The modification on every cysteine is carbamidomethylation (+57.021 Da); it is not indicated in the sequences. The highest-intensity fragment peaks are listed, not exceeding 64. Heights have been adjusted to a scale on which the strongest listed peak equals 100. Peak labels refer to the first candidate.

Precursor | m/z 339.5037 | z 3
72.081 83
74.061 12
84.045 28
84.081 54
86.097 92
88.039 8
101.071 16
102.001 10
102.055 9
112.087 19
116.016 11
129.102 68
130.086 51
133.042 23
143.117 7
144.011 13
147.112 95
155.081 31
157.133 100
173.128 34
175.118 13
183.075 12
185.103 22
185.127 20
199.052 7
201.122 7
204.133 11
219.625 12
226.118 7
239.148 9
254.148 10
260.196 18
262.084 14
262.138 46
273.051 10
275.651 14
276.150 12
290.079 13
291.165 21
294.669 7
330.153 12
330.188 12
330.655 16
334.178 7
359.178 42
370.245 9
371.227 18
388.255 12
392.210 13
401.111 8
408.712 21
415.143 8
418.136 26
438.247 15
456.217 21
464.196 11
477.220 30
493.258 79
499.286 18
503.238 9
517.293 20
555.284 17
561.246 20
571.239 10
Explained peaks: 72.08 = Imm-V | 74.06 = y1 2+ | 84.05 = Imm-E-H2O | 84.08 = Imm-K-NH3 | 88.04 = Imm-D | 102.06 = a1 | 112.09 = Imm-R-NH3 | 129.10 = y1-H2O | 130.09 = y1-NH3 | 147.11 = y1 | 183.08 = b2-H2O | 219.63 = b4-H2O 2+ | 262.14 = y2 | 359.18 = y6 2+ | 408.71 = y7 2+ | 415.14 = internal-PSDD | 438.25 = b4-H2O | 456.22 = internal-RPSD | 464.20 = y4 | 561.25 = y5
Sequence: EAVRPSDDK, probability 0.99
Molecular formula: C41H69N13O17 | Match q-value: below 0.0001 | Neutral mass: 1015.489 Da

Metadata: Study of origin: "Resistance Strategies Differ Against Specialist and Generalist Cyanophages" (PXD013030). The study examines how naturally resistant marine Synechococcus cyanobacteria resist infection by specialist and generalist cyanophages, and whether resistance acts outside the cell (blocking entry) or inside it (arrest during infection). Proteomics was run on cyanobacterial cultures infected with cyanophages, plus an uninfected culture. Proteolytic enzyme: trypsin. Spectra were acquired by HCD fragmentation; the instrument was Q Exactive.